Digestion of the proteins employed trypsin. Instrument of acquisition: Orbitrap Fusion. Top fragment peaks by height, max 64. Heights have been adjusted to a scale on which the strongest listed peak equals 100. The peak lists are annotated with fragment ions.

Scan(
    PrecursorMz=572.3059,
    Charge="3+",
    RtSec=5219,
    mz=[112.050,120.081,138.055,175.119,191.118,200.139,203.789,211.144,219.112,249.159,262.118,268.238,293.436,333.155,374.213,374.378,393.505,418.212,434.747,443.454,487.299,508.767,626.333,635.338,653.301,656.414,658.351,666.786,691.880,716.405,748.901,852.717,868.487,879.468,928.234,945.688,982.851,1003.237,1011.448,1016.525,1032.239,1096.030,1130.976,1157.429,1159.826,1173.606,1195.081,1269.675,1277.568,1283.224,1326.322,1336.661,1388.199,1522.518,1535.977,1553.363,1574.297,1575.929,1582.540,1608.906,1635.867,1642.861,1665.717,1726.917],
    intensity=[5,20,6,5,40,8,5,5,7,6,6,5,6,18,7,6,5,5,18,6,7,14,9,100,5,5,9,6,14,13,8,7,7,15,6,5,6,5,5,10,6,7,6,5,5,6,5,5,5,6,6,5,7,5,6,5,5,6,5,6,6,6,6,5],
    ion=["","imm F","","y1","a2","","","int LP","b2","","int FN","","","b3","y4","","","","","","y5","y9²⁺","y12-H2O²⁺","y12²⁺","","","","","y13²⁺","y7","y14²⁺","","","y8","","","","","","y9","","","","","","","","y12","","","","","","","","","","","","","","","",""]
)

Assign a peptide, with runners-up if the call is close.
AFNLPGVHYQTLAGAR, 0.99